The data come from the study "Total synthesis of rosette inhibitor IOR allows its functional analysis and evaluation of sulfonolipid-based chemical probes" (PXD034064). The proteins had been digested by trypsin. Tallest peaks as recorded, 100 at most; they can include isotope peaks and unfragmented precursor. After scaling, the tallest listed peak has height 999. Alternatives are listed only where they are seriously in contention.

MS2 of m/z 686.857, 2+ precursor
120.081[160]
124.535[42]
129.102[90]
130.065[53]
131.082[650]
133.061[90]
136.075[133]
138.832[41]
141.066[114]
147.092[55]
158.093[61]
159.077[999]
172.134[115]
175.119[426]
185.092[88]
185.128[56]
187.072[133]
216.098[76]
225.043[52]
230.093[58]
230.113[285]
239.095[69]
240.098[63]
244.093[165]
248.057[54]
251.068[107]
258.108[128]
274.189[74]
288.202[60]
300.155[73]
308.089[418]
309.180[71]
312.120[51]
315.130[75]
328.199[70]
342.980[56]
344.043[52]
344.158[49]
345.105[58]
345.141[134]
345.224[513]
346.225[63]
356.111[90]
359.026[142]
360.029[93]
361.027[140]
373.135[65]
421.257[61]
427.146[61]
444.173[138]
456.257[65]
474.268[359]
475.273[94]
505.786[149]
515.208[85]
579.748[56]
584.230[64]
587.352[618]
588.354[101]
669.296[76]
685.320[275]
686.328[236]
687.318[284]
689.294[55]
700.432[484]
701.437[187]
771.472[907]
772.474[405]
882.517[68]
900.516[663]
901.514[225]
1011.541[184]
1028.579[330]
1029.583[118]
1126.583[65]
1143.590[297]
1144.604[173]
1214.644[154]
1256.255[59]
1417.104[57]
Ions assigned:
175.119	y1+ +R
288.202	y2+ +L
345.224	y3+ +G
474.268	y4+ +E
587.352	y5+ +L
700.432	y6+ +L
771.472	y7+ +A
900.516	y8+ +E
1028.579	y9+ +Q
1143.590	y10+ +D
1214.644	y11+ +A
159.077	b2+ +SA
230.113	b3+ +A
345.141	b4+ +D
158.093	y1-NH3+
328.199	y3-NH3+
456.257	y4-H2O+
1011.541	y9-NH3+
505.786	y9-H2O++
1126.583	y10-NH3+
141.066	b2-H2O+
584.230	b6-H2O+
131.082	a2+
185.128	AL internal
187.072	AD internal
216.098	DQ-CO internal
240.098	QE-H2O internal
244.093	DQ internal
258.108	QE internal
300.155	LEG internal
315.130	ADQ internal
373.135	DQE internal
444.173	ADQE internal
346.225	y3+ iso1
475.273	y4+ iso1
588.354	y5+ iso1
701.437	y6+ iso1
772.474	y7+ iso1
901.514	y8+ iso1
1029.583	y9+ iso1
Putative peptide: SAADQEALLEGLR 99%
Modified residues: none | Theoretical neutral mass: 1371.6994 Da | Intensity explained: 71% | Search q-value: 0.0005 | Protein's organism: Echinicola pacifica | Stretches of unproven order: S1-A2